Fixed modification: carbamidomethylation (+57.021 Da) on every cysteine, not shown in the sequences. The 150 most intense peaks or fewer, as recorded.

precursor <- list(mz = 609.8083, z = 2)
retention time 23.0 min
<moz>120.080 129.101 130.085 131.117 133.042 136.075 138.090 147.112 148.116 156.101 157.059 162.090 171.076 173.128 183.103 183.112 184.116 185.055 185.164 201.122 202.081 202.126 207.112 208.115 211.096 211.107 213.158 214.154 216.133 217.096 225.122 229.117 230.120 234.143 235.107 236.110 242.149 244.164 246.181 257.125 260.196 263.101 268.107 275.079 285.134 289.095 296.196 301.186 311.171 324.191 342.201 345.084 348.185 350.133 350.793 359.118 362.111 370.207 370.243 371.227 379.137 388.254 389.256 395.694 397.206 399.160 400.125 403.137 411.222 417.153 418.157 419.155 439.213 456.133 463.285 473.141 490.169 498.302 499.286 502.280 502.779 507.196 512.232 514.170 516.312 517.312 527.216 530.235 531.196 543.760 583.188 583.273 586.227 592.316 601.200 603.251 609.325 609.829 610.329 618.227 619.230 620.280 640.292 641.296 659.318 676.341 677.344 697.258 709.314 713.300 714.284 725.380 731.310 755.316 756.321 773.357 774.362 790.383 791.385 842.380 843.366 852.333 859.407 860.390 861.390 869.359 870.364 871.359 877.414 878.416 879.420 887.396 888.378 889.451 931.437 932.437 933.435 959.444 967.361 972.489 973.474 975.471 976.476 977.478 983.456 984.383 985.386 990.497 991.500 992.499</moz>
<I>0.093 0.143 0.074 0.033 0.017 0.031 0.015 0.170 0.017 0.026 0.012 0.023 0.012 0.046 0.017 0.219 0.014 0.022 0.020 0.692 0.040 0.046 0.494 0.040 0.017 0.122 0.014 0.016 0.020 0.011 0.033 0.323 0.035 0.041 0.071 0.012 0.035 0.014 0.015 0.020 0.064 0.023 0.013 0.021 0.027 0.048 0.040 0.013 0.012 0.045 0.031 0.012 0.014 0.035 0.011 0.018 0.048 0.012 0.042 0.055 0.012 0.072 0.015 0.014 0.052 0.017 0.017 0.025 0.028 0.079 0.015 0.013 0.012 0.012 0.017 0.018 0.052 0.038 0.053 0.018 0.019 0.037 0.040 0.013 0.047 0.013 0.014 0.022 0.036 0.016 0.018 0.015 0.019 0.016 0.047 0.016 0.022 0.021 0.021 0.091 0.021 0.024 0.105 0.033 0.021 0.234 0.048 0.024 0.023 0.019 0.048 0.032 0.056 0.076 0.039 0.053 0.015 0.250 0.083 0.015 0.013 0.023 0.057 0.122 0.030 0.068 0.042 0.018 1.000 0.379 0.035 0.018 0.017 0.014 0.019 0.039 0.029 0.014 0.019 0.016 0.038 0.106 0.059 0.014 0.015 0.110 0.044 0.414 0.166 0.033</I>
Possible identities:
#1 EVISNCQQIK (secure)
PTMs: only the fixed ones | Elemental formula: C50H87N15O18S | Calculated monoisotopic mass: 1217.6074 Da | Mass error: -4.4 ppm | Explained intensity: 63% | Backbone bonds with an ion: 8 of 9 | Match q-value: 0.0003 | Source protein: Leucyl/phenylalanyl-tRNA--protein transferase (aat, A5FJI6) | Protein positions: 92-101 | Species: Flavobacterium johnsoniae | Neutral mass: 1217.602 Da
Ions assigned: 129.101 = y1-18, 130.085 = y1-17, 133.042 = imm C(cam), 147.112 = y1, 148.116 = y1 iso1, 185.164 = int VI-28, 201.122 = a2, 202.081 = int SN, 202.126 = a2 iso1, 211.107 = b2-18, 213.158 = int VI, 214.154 = int QI-28, 229.117 = b2, 230.120 = b2 iso1, 242.149 = int QI, 257.125 = int QQ, 260.196 = y2, 275.079 = int NC, 289.095 = int CQ, 324.191 = b3-18, 342.201 = b3, 362.111 = int SNC, 370.207 = int QQI, 370.243 = y3-18, 371.227 = y3-17, 388.254 = y3, 389.256 = y3 iso1, 395.694 = y6^2, 403.137 = int NCQ, 411.222 = b4-18, 417.153 = int CQQ, 418.157 = int CQQ iso1, 439.213 = y7^2, 490.169 = int SNCQ, 498.302 = y4-18, 499.286 = y4-17, 516.312 = y4, 517.312 = y4 iso1, 530.235 = int CQQI, 531.196 = int NCQQ, 659.318 = y5-17, 676.341 = y5, 677.344 = y5 iso1, 773.357 = y6-17, 774.362 = y6-17 iso1, 790.383 = y6, 791.385 = y6 iso1, 859.407 = y7-18, 860.390 = y7-17, 861.390 = y7-17 iso1, 877.414 = y7, 878.416 = y7 iso1, 879.420 = y7 iso2, 972.489 = y8-18, 973.474 = y8-17, 990.497 = y8, 991.500 = y8 iso1, 992.499 = y8 iso2

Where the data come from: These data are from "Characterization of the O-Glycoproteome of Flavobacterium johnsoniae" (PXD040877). Species of origin: Flavobacterium johnsoniae UW101. The sample: strain: UW101; material: soluble fraction; extract: SDS-PAGE gel bands, trypsin digest. The proteins underwent trypsin digestion. Spectra from Orbitrap Fusion Lumos.